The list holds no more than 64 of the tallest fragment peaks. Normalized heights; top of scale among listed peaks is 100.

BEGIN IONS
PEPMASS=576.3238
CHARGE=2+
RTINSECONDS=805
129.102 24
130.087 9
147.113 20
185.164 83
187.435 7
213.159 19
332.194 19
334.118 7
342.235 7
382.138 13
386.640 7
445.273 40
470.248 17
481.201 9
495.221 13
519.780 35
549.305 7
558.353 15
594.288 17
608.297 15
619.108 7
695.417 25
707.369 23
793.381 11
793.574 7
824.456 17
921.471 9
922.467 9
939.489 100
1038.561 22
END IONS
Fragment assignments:
m/z 129.102: y(1)-H2O
m/z 130.087: y(1)-NH3
m/z 147.113: y(1)
m/z 185.164: a(2)
m/z 213.159: b(2)
m/z 332.194: y(3)
m/z 445.273: y(4)
m/z 470.248: y(8)++
m/z 481.201: internal-VDEH
m/z 495.221: internal-DEHI
m/z 519.780: y(9)++
m/z 558.353: y(5)
m/z 594.288: b(5)
m/z 695.417: y(6)
m/z 707.369: b(6)
m/z 824.456: y(7)
m/z 921.471: y(8)-H2O
m/z 922.467: y(8)-NH3
m/z 939.489: y(8)
m/z 1038.561: y(9)
Top hit: IVDEHILGQK (confident, 99%)
Modified residues: none | Molecular formula: C51H86N14O16 | Explained intensity: 86% | Cleavages seen: 8 of 9 | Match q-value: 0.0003 | Protein's organism: Eubacterium maltosivorans | Precursor neutral mass: 1150.633 Da | Residues the ladder does not order: G8-Q9

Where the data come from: Origin (species): Eubacterium maltosivorans. The proteins had been digested by trypsin. Instrument and fragmentation method: Orbitrap Exploris 480, HCD.